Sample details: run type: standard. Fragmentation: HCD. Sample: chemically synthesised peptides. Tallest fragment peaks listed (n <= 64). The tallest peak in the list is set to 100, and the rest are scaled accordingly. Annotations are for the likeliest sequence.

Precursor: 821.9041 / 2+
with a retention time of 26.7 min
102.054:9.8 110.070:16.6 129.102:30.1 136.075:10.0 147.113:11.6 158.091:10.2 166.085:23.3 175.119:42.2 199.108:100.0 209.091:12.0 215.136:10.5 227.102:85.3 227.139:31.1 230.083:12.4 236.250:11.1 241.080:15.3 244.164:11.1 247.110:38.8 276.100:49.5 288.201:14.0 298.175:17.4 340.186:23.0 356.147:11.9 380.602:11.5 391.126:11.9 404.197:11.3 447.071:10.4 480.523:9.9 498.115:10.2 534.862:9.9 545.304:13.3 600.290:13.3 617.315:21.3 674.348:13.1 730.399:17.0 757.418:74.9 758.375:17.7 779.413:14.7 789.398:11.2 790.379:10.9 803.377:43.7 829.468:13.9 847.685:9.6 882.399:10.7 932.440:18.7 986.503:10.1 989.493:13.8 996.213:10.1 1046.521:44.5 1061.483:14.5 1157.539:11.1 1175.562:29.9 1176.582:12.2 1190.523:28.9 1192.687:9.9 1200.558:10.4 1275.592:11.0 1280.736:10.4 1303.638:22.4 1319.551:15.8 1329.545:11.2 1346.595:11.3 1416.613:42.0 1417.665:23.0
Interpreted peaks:
| m/z | ion |
|---|---|
| 147.113 | y1 |
| 244.164 | y2 |
| 404.197 | y3 |
| 617.315 | y5 |
| 730.399 | y6 |
| 829.468 | y7 |
| 989.493 | y8 |
| 1046.521 | y9 |
| 1175.562 | y10 |
| 227.102 | b2 |
| 340.186 | b3 |
| 129.102 | y1-H2O |
| 227.139 | y2-NH3 |
| 600.290 | y5-NH3 |
| 1157.539 | y10-H2O |
| 209.091 | b2-H2O |
| 199.108 | a2 |
| 102.054 | Imm-E |
Proposed sequence: PELQEGC(+57.02)VLGRC(+57.02)PK
Chance of being right: 99%
Lower-ranked matches: nothing close
Formula: C68H115N21O22S2
Mass error: -1.9 ppm
Backbone bonds with an ion: 11 of 13
Precursor neutral mass: 1641.794 Da
Residues the ladder does not order: P1-E2, G10-R11